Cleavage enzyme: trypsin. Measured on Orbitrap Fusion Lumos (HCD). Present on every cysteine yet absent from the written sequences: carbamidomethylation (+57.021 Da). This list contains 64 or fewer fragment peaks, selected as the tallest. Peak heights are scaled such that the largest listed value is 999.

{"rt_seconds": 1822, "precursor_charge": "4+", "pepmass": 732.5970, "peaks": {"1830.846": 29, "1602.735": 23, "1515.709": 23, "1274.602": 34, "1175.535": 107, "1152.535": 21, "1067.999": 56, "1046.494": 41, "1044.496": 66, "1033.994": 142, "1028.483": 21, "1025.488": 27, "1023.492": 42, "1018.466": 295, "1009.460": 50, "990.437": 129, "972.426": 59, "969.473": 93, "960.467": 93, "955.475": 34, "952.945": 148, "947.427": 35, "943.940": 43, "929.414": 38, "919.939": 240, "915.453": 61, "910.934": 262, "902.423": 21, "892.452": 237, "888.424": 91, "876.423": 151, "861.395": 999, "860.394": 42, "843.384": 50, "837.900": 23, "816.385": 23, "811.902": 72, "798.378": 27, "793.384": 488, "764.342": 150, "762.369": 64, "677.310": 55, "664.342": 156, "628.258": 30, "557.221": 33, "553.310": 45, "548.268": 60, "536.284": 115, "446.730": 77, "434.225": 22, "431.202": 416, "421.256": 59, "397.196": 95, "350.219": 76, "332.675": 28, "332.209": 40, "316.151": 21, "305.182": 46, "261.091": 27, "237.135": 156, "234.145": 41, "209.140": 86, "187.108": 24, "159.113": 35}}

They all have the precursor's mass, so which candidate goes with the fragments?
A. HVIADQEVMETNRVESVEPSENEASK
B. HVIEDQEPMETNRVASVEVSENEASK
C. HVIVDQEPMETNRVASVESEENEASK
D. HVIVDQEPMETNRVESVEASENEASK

Answer: A (HVIADQEVMETNRVESVEPSENEASK). Matched fragment ions of the b and y series: 32 for A, 8 for B, 7 for C and 8 for D.

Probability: 0.99
Identified fragments: 234.15 y2; 305.18 y3; 434.23 y4; 548.27 y5; 677.31 y6; 764.34 y7; 861.40 y8; 431.20 y8 2+; 990.44 y9; 837.90 y15 2+; 888.42 y16 2+; 952.95 y17 2+; 1018.47 y18 2+; 1068.00 y19 2+; 237.14 b2; 350.22 b3; 421.26 b4; 536.28 b5; 664.34 b6; 332.68 b6 2+; 793.38 b7; 397.20 b7 2+; 892.45 b8; 446.73 b8 2+; 1023.49 b9; 1152.54 b10; 762.37 b13 2+; 811.90 b14 2+; 876.42 b15 2+; 919.94 b16 2+; 969.47 b17 2+; 1033.99 b18 2+; 843.38 y8-H2O; 972.43 y9-H2O; 943.94 y17-H2O 2+; 1009.46 y18-H2O 2+; 332.21 b3-H2O; 910.93 b16-H2O 2+; 960.47 b17-H2O 2+; 1025.49 b18-NH3 2+; 209.14 a2; 159.11 int(SV-CO); 187.11 int(SV); 261.09 int(ME); 316.15 int(VES); 557.22 int(PSENE); 628.26 int(PSENEA)